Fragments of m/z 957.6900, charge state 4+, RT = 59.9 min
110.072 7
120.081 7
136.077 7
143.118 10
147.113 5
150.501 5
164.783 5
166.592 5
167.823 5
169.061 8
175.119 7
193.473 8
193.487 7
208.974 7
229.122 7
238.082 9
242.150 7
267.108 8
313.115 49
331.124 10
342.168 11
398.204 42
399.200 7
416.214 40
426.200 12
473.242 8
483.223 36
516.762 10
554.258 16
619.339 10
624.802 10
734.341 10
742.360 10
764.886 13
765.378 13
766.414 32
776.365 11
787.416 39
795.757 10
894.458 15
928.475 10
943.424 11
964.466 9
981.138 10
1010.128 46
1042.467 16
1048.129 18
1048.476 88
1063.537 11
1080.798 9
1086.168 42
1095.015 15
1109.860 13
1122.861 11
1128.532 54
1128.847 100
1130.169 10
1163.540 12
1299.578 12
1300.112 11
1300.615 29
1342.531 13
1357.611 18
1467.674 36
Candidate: EGSGIGAIDSNLDWSHNFTN[+0.9840]MLGYTDHQFTELTR
Estimated probability: 0.55
Alternative assignments: EGSGIGAIDSNLDWSHN[+0.9840]FTNMLGYTDHQFTELTR (prob. 0.30); something else (prob. 0.15)
Precursor neutral mass: 3826.731 Da
Marked peaks for the first candidate:
175.119  y1
619.339  y5
766.414  y6
894.458  y7
1467.674  y12
734.341  y12++
964.466  y16++
1095.015  y18++
1163.540  y19++
1300.112  y21++
1357.611  y22++
1010.128  y25+++
1048.476  y26+++
1086.168  y27+++
1109.860  y28+++
1128.847  y29+++
331.124  b4
1128.532  y9-H2O
169.061  b2-H2O
313.115  b4-H2O
426.200  b5-H2O
483.223  b6-H2O
554.258  b7-H2O
229.122  int ID
242.150  int IGA
110.072  immonium H
120.081  immonium F
136.077  immonium Y
1300.615  y21++ iso1

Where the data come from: Sample origin: Homo sapiens. The peptides result from digestion with trypsin. Fragmented using HCD.